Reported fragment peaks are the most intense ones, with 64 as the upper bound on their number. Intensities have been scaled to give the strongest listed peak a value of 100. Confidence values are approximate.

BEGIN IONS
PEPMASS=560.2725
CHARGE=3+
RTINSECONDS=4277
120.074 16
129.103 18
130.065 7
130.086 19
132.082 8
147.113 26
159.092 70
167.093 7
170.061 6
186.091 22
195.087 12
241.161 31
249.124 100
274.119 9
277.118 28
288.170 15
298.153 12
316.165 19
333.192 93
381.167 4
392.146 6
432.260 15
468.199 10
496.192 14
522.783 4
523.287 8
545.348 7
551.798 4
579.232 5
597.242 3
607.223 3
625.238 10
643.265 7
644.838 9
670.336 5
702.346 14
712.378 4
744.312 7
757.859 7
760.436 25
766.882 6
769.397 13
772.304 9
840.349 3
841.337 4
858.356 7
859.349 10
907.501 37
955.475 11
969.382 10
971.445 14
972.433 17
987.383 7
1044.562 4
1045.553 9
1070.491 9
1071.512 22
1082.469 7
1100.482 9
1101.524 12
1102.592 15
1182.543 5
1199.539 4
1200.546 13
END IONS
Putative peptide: FEDWGHFSQLVWK [99%]
Molecular formula: C82H107N19O20
Calculated monoisotopic mass: 1677.7940 Da
Intensity explained: 55%
Cleavages seen: 9 of 12
Protein match: SCP domain-containing protein (SMACR_05998, A0A8S8ZAJ6)
Protein positions: 288-300
Organism: Sordaria macrospora
Precursor neutral mass: 1677.796 Da
Assignments:
249.12 a2
333.19 y2
159.09 immonium W
907.50 y7
277.12 b2
147.11 y1
760.44 y6
130.09 y1-NH3
316.17 y2-NH3
129.10 y1-H2O
432.26 y3
496.19 int DWGH
195.09 int GH
772.30 b6
167.09 int GH-CO
545.35 y4
744.31 a6
392.15 b3
1044.56 y8
381.17 int WGH
522.78 y8(2+)

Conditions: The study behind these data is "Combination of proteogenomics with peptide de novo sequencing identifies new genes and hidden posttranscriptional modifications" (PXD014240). The sample is from Sordaria macrospora. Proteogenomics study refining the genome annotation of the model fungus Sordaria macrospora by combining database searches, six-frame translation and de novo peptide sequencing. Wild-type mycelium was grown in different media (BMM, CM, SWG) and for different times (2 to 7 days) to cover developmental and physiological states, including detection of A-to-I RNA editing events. Recorded for this sample: strain: R19027 (wild type); genotype: wild type; genome: PRJNA391581; material: mycelium; time: 7 days; medium: BMM liquid medium; method: trypsin digestion, pH 8. The peptides result from digestion with trypsin.